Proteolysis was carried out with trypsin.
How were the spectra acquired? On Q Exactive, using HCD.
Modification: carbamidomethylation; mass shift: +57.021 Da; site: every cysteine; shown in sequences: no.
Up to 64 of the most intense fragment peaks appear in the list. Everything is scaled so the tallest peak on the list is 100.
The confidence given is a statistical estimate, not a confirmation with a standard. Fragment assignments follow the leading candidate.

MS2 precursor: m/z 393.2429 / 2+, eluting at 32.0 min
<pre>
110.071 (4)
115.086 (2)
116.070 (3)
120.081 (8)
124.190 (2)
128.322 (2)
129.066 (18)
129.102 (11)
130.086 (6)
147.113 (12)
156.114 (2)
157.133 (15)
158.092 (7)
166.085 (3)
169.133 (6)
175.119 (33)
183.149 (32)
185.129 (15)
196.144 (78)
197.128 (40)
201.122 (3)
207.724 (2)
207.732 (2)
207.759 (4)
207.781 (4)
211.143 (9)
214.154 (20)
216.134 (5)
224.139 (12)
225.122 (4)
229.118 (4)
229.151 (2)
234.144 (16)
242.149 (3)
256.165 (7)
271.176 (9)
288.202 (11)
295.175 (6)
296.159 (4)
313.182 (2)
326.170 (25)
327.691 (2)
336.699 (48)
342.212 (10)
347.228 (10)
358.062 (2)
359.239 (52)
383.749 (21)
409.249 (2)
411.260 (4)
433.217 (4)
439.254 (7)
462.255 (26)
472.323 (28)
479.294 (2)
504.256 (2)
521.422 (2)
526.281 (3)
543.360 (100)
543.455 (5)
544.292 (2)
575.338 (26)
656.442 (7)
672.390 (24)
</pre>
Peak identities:
y1 +K	147.113
y2 +S	234.144
y3 +L	347.228
y4 +D	462.255
y5 +I	575.338
y6 +P	672.390
y6++	336.699
b2 +LP	211.143
b4 +ID	439.254
y1-H2O	129.102
y1-NH3	130.086
y2-H2O	216.134
y6-H2O++	327.691
a2	183.149
a4	411.260
int. PID	326.170
Proposed sequence: LPIDLSK
Reliability: 99%
Next best: none
Formula: C36H64N8O11
Monoisotopic mass: 784.4695 Da
Precursor error: +2.3 ppm
Observed mass: 784.471 Da